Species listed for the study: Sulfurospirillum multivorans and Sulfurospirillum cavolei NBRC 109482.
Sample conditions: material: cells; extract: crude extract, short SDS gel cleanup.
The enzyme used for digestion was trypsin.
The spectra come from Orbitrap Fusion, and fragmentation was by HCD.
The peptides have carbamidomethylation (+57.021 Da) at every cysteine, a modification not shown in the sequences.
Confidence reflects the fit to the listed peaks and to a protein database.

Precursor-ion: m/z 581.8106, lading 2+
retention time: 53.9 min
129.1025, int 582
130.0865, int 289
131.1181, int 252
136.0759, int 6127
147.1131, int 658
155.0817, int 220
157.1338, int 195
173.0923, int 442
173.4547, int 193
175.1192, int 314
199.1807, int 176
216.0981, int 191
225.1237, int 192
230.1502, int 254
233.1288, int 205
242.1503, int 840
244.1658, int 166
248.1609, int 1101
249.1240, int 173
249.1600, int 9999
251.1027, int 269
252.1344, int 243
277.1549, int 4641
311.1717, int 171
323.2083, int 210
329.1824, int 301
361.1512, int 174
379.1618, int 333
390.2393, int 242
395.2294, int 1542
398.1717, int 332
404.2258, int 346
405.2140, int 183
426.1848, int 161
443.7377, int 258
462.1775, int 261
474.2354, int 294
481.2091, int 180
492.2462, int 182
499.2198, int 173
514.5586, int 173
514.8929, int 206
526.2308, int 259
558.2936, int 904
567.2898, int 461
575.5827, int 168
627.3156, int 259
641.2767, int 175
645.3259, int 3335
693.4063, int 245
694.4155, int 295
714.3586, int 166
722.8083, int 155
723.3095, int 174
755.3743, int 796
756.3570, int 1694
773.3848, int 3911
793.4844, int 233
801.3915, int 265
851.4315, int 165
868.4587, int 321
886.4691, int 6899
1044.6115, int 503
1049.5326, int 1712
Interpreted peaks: 147.1131 y1 | 248.1609 y2 | 395.2294 y3 | 558.2936 y4 | 645.3259 y5 | 773.3848 y6 | 886.4691 y7 | 443.7377 y7++ | 1049.5326 y8 | 277.1549 b2 | 390.2393 b3 | 129.1025 y1-H2O | 130.0865 y1-NH3 | 230.1502 y2-H2O | 627.3156 y5-H2O | 755.3743 y6-H2O | 756.3570 y6-NH3 | 868.4587 y7-H2O | 249.1600 a2 | 216.0981 int. QS | 242.1503 int. IQ | 249.1240 int. FT | 251.1027 int. SY | 311.1717 int. IQS-H2O | 329.1824 int. IQS | 361.1512 int. QSY-H2O | 379.1618 int. QSY | 398.1717 int. SYF | 405.2140 int. YIQ | 492.2462 int. YIQS | 499.2198 int. SYFT | 526.2308 int. QSYF | 136.0759 immonium Y
Putative peptide: LYIQSYFTK
Probability: 0.99
Formula: C57H83N11O15
Precursor error: -0.3 ppm
Bond coverage: 8 of 8
Source protein: Membrane-bound component of nickel/cobalt ECF transporter, NikN-like (SMUL_1633, A0AA86ALI9)
Measured neutral mass: 1161.607 Da